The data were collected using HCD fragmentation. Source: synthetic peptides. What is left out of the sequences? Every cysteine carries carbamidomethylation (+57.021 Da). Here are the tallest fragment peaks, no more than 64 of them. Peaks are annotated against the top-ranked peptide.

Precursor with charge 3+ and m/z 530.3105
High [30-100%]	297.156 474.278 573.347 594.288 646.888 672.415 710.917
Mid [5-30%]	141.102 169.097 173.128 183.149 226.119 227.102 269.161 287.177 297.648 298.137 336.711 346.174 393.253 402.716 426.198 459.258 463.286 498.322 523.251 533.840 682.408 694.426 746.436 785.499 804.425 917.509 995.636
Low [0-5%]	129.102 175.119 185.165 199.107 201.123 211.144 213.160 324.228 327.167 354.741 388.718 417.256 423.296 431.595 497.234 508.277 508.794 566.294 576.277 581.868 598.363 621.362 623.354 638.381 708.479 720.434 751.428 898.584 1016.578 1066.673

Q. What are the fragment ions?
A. y1 +R 175.12, y3 +NK 417.26, y4 +G 474.28, y5 +V 573.35, y5++ 287.18, y6 +V 672.42, y6++ 336.71, y7 +L 785.50, y7++ 393.25, y8 +I 898.58, y9 +P 995.64, y9++ 498.32, y10 +A 1066.67, y10++ 533.84, y11++ +E 598.36, y12++ +P 646.89, y13++ +A 682.41, y14++ +G 710.92, y15++ +A 746.44, b2 +PA 169.10, b3 +G 226.12, b4 +A 297.16, b6 +PE 523.25, b7 +A 594.29, b9 +PI 804.43, b10 +L 917.51, b11 +V 1016.58, y12-NH3++ 638.38, b7-H2O 576.28, a2 141.10, a4 269.16, a7 566.29, int PI-CO 183.15, int LV-CO 185.17, int PE-CO 199.11, int PI 211.14, int LV 213.16, int PE 227.10, int APE 298.14, int PIL 324.23, int PILV 423.30, int PEAPI 508.28, int PEAPIL 621.36

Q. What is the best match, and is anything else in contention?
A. {"PAGAPEAPILVVGNKR": "near certain, 99%"}

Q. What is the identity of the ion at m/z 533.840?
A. The ion y10++ accounts for m/z 533.840: the last 10 residues (APILVVGNKR), charge 2+.

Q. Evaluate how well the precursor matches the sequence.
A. Theoretical m/z 530.3105; mass error 0.0 ppm.

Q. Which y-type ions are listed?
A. y1, y3, y4, y5, y6, y7, y8, y9, y10, y11, y12, y13, y14 and y15.